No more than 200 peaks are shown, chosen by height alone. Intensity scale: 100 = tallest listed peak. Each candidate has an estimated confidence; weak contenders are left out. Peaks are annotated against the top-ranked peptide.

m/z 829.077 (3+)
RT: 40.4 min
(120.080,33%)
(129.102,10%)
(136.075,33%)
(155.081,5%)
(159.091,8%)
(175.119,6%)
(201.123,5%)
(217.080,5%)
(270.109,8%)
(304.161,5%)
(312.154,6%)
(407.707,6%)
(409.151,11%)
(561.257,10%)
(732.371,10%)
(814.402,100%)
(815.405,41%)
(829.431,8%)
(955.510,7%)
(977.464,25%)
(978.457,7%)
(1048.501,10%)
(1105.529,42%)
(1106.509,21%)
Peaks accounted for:
175.119,y1
304.161,y2
561.257,y5
814.402,y8
407.707,y8^2
977.464,y9
1048.501,y10
1105.529,y11
409.151,b3
732.371,b6
155.081,internal-PG
217.080,internal-DT
120.080,imm(F)
136.075,imm(Y)
815.405,y8 13C
Rank 1: FNM[Oxidation]PIITFIDTAGAYPGVGAEER (prob. 90%)
Mods: oxidation on M3
Calculated mass: 2484.1995 Da
Matched intensity: 81%
Bond coverage: 9 of 22
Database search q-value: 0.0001
Source protein: Acetyl-coenzyme A carboxylase carboxyl transferase subunit alpha (accA, Q9KPW8)
Location: 153-175
Residues whose order the peaks leave open: F1-M3, P4-I6, T7-A12, P16-V18, G19-E21

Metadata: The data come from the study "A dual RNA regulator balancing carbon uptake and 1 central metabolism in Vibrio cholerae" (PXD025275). The origin of the sample is Vibrio cholerae O1 biovar El Tor str. N16961. Conditions of this sample: material: cell lysate immunoprecipitate; genotype: wild type with SPA-tagged vcdP over-expression plasmid; treatment: anti-FLAG pull-down; medium: LB; time: mid-log phase. The proteins were cleaved with trypsin. Precursors were fragmented using HCD; instrument: Q Exactive Plus.